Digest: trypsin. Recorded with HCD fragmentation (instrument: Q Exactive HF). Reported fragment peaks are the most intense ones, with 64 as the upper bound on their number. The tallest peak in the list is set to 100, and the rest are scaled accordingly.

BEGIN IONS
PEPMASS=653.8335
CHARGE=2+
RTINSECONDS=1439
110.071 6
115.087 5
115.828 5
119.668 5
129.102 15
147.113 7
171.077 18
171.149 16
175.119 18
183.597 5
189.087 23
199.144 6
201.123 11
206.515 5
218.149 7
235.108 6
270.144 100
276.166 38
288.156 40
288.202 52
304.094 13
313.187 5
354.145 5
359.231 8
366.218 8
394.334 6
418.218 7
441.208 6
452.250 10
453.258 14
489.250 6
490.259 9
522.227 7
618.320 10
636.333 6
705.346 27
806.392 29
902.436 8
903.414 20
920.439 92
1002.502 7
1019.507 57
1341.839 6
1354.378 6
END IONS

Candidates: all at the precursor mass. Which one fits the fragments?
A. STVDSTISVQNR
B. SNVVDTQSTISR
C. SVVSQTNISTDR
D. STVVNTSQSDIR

D (STVVNTSQSDIR). Matched b and y ions by option: 4 for A, 1 for B, 3 for C and 10 for D.

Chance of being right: 0.99
Peak identities: 175.119 y1+ | 288.202 y2+ | 490.259 y4+ | 618.320 y5+ | 705.346 y6+ | 806.392 y7+ | 920.439 y8+ | 1019.507 y9+ | 189.087 b2+ | 288.156 b3+ | 902.436 y8-H2O+ | 903.414 y8-NH3+ | 171.077 b2-H2O+ | 270.144 b3-H2O+ | 171.149 int. VV-CO | 199.144 int. VV | 201.123 int. TV | 313.187 int. VVN